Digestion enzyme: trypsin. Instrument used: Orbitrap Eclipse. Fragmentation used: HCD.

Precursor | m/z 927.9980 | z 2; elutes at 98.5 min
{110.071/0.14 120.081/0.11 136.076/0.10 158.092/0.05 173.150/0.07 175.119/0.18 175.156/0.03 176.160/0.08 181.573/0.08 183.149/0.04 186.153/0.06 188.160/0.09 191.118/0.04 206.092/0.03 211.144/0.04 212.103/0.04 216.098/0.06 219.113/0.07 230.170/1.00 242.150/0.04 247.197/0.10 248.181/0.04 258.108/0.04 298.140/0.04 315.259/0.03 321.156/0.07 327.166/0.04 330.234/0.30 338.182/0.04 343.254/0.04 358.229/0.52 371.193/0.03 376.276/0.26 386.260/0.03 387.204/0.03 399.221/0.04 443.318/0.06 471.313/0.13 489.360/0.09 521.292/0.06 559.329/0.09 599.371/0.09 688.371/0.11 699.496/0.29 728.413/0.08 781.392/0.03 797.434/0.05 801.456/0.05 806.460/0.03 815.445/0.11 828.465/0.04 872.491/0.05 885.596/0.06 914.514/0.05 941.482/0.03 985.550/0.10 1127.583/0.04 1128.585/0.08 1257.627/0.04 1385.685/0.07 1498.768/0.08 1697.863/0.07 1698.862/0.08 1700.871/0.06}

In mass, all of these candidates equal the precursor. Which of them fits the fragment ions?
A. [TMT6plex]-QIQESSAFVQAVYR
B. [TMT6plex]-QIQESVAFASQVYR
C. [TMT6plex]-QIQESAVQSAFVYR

[TMT6plex]-QIQESVAFASQVYR, candidate B.

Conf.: 0.99
Fragment matches: 175.119 (y1) | 338.182 (y2) | 941.482 (y8) | 1127.583 (y10) | 358.229 (b1) | 471.313 (b2) | 599.371 (b3) | 728.413 (b4) | 815.445 (b5) | 914.514 (b6) | 985.550 (b7) | 158.092 (y1-NH3) | 321.156 (y2-NH3) | 797.434 (b5-H2O) | 330.234 (a1) | 443.318 (a2) | 371.193 (int. IQE) | 120.081 (imm F) | 136.076 (imm Y) | 230.170 (intact tag)